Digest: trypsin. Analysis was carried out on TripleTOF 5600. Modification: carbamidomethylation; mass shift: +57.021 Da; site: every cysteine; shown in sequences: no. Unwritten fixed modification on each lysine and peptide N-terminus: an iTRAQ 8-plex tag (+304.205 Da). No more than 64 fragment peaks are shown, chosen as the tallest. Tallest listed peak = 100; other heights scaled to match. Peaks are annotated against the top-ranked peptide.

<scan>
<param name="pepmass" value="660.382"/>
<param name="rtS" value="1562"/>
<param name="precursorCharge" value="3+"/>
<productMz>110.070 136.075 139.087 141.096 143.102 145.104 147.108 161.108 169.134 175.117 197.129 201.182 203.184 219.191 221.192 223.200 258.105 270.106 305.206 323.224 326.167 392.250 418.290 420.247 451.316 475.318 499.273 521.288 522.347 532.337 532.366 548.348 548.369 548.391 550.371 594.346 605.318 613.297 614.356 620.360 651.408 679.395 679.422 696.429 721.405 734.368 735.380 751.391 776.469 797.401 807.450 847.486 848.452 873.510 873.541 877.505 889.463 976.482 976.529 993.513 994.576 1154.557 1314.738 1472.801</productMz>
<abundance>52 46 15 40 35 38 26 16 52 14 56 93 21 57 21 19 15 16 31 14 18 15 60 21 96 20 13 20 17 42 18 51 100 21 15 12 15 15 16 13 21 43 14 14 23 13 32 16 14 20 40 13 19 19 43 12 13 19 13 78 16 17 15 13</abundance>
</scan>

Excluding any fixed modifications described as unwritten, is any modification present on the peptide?
Negative.

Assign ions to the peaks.
  451.316 y1
  548.369 y2
  776.469 y4
  873.541 y5
  521.288 y12³⁺
  418.290 b1
  475.318 b2
  532.337 b3
  679.395 b4
  807.450 b5
  993.513 b7
  976.482 b7-NH3
  651.408 a4
  326.167 internal PVE

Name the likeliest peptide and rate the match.
IGGFQEGIPVEPK
Confidence in the match: 99%
Lower-ranked matches: none close